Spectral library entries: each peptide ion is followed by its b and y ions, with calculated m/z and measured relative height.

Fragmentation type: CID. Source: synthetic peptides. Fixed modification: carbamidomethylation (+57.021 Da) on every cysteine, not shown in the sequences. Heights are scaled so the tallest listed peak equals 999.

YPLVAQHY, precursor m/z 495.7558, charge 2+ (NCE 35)
182.081	160	y1+
261.123	210	b2+
319.140	110	y2+
365.698	60	y6++
374.207	130	b3+
405.219	290	b7++
414.224	999	y7++
447.199	40	y3+
473.276	240	b4+
518.236	440	y4+
544.313	40	b5+
617.304	320	y5+
672.372	70	b6+
730.388	509	y6+
809.430	190	b7+
827.441	150	y7+

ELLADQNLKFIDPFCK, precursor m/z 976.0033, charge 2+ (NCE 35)
307.143	90	y2+
356.218	60	b3+
427.255	30	b4+
454.212	60	y3+
513.285	10	b9++
542.282	30	b5+
551.265	999	y4+
641.337	30	y10++
666.292	440	y5+
670.341	70	b6+
700.875	30	b12++
705.366	40	y11++
749.401	30	b13++
762.879	70	y12++
779.376	140	y6+
784.384	70	b7+
798.398	100	y13++
822.935	70	b14++
854.940	110	y14++
897.468	20	b8+
911.482	140	y15++
926.444	699	y7+
1025.563	170	b9+
1054.539	10	y8+
1167.623	20	y9+
1172.631	70	b10+
1281.666	130	y10+
1285.715	260	b11+
1400.742	350	b12+
1409.725	90	y11+
1524.752	60	y12+
1595.789	60	y13+
1708.873	40	y14+
1804.894	10	b15+

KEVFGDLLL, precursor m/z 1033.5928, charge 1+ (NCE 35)
357.213	20	b3+
504.282	70	b4+
530.318	20	y5+
561.303	50	b5+
676.330	290	b6+
677.387	50	y6+
776.455	20	y7+
789.414	370	b7+
902.498	999	b8+
905.498	10	y8+

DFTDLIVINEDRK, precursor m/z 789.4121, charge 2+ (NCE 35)
263.103	40	b2+
303.214	180	y2+
364.150	40	b3+
418.241	60	y3+
479.177	110	b4+
493.785	20	y8++
547.283	130	y4+
550.327	140	y9++
592.261	330	b5+
607.841	60	y10++
658.364	170	y11++
661.326	420	y5+
705.345	250	b6+
731.899	320	y12++
774.410	559	y6+
804.414	140	b7+
873.479	999	y7+
917.498	70	b8+
986.563	490	y8+
1099.647	120	y9+
1160.583	40	b10+
1214.674	70	y10+
1275.610	40	b11+
1315.722	40	y11+
1431.711	50	b12+

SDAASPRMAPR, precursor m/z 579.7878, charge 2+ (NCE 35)
175.119	20	y1+
272.172	30	y2+
274.103	20	b3+
343.209	20	y3+
364.205	30	y6++
407.721	20	y7++
443.240	10	y8++
474.249	30	y4+
478.758	999	y9++
529.225	30	b6+
536.272	60	y10++
685.326	50	b7+
727.403	20	y6+
887.404	30	b9+
984.457	20	b10+

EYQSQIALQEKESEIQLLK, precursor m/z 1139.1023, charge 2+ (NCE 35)
373.281	70	y3+
421.172	50	b3+
501.340	130	y4+
508.204	30	b4+
614.424	190	y5+
636.262	80	b5+
672.872	20	y11++
724.357	20	b12++
729.414	20	y12++
743.466	60	y6+
749.346	120	b6+
764.933	50	y13++
820.384	130	b7+
821.475	100	y14++
830.498	260	y7+
832.394	80	b14++
885.504	60	y15++
888.936	100	b15++
929.020	280	y16++
933.468	170	b8+
952.965	120	b16++
959.541	280	y8+
993.049	120	y17++
1009.507	200	b17++
1061.526	110	b9+
1066.050	100	b18++
1074.581	230	y18++
1087.636	480	y9+
1190.569	110	b10+
1216.678	460	y10+
1318.664	30	b11+
1344.737	529	y11+
1447.706	180	b12+
1457.821	629	y12+
1528.858	999	y13+
1534.738	70	b13+
1641.942	250	y14+
1663.781	120	b14+
1770.001	30	y15+
1776.865	100	b15+
1857.033	50	y16+
1904.924	80	b16+

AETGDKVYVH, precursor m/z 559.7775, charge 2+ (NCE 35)
201.087	40	b2+
255.145	50	y2+
302.135	20	b3+
359.156	10	b4+
380.703	10	y6++
409.214	30	y7++
418.208	80	y3+
459.738	999	y8++
474.183	40	b5+
482.243	10	b9++
517.277	90	y4+
524.259	100	y9++
602.278	40	b6+
645.372	100	y5+
701.346	90	b7+
760.399	40	y6+
817.420	110	y7+
864.410	90	b8+
918.468	190	y8+
963.478	450	b9+

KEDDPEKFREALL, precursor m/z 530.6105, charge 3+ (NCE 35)
245.186	30	y2+
258.145	10	b2+
357.651	10	b6++
373.172	40	b3+
438.769	90	y7++
445.266	10	y4+
488.199	490	b4+
495.232	60	b8++
503.290	40	y8++
551.816	999	y9++
573.283	20	b9++
585.251	10	b5+
601.367	40	y5+
609.330	90	y10++
637.804	20	b10++
666.843	50	y11++
673.323	100	b11++
714.294	50	b6+
729.865	350	b12++
731.365	390	y12++
748.435	90	y6+
842.389	20	b7+
876.530	50	y7+

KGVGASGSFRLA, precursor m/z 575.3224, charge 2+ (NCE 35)
186.124	40	b2+
203.139	10	y2+
250.645	40	b6++
285.192	120	b3+
342.214	70	b4+
359.240	30	y3+
396.206	30	b9++
413.251	220	b5+
474.257	400	b10++
482.764	60	y10++
500.283	90	b6+
506.309	90	y4+
511.275	30	y11++
530.799	290	b11++
557.304	220	b7+
593.341	90	y5+
644.336	40	b8+
650.362	450	y6+
737.394	729	y7+
791.405	40	b9+
808.431	260	y8+
865.453	809	y9+
947.506	20	b10+
964.521	300	y10+
1021.543	999	y11+

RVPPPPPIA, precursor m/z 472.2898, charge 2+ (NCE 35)
225.645	40	b4++
256.177	110	b2+
274.171	100	b5++
300.192	20	y3+
322.698	260	b6++
353.230	30	b3+
371.224	609	b7++
397.245	60	y4+
427.766	999	b8++
450.282	50	b4+
494.297	20	y5+
547.335	60	b5+
591.350	30	y6+
644.388	20	b6+
688.403	120	y7+
854.525	10	b8+